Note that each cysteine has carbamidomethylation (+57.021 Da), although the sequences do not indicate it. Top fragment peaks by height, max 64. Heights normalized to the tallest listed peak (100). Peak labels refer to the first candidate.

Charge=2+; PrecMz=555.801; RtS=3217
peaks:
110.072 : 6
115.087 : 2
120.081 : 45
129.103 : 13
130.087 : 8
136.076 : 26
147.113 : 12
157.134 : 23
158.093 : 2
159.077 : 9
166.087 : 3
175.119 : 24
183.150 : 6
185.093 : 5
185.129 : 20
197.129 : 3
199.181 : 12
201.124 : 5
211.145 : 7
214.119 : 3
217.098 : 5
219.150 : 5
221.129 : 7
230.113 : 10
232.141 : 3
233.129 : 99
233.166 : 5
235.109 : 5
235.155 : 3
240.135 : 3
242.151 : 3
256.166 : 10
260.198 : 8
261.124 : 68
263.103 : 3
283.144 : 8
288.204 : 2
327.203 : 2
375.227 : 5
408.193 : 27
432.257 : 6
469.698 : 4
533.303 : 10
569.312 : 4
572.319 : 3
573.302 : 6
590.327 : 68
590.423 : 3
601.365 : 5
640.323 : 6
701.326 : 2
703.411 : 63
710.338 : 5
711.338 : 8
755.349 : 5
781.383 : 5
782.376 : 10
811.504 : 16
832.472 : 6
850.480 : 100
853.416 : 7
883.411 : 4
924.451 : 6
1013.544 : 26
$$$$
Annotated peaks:
y8: 850.480
a2: 233.129
b2: 261.124
y6: 590.327
y7: 703.411
imm F: 120.081
b3: 408.193
y9: 1013.544
imm Y: 136.076
y1: 175.119
y5: 533.303
internal-GT: 159.077
y6-NH3: 573.302
y8-H2O: 832.472
y4: 432.257
internal-SI: 201.124
y6-H2O: 572.319
y1-NH3: 158.093
y2: 288.204
Suggested sequence: PYFLGTGSIR 99%
Calculated mass: 1109.5869 Da | Protein match: Microprocessor complex subunit DGCR8 (DGCR8, Q8WYQ5) | Residues: 332-341 | Residues whose order the peaks leave open: G7-S8

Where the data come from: The sample was sourced from Homo sapiens. Digestion: trypsin. The experiment used HCD for fragmentation.